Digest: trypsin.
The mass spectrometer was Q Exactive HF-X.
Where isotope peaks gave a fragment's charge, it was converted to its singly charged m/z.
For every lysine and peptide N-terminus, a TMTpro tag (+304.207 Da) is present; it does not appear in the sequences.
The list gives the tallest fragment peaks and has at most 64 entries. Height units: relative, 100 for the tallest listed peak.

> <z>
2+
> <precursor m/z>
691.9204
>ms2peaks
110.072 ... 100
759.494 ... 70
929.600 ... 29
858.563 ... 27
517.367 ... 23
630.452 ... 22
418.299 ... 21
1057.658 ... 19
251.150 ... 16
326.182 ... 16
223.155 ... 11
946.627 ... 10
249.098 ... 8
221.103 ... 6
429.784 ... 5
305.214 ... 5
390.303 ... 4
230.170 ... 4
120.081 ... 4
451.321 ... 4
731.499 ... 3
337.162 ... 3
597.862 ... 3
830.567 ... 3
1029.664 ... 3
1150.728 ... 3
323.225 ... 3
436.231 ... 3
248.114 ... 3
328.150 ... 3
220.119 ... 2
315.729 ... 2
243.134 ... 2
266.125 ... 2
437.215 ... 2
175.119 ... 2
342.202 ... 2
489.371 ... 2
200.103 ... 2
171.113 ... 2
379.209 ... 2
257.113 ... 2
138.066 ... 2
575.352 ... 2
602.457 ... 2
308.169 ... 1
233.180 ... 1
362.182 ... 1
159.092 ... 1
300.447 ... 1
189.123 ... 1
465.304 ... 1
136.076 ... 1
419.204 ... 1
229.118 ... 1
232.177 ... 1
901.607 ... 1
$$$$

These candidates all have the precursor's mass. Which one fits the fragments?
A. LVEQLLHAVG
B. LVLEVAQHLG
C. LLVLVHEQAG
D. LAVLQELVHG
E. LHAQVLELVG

B, namely LVLEVAQHLG. Tally of matched b and y ions: 2 for A, 10 for B, 2 for C, 1 for D and 1 for E.

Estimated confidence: very strong
Fragment annotation:
Imm-H	110.072
y2-H2O	171.113
y2	189.123
int(AQ)	200.103
int(HL-CO)	223.155
int(EV)	229.118
int(LE)	243.134
int(HL)	251.150
int(QH)	266.125
cleaved tag	305.214
y3-H2O	308.169
y3	326.182
int(AQH)	337.162
int(VLE)	342.202
int(QHL)	379.209
a1	390.303
b1	418.299
y4-H2O	436.231
y4-NH3	437.215
a2	489.371
b2	517.367
b8^2+	597.862
a3	602.457
b3	630.452
a4	731.499
b4	759.494
a5	830.567
b5	858.563
a6	901.607
b6	929.600
a7	1029.664
b7	1057.658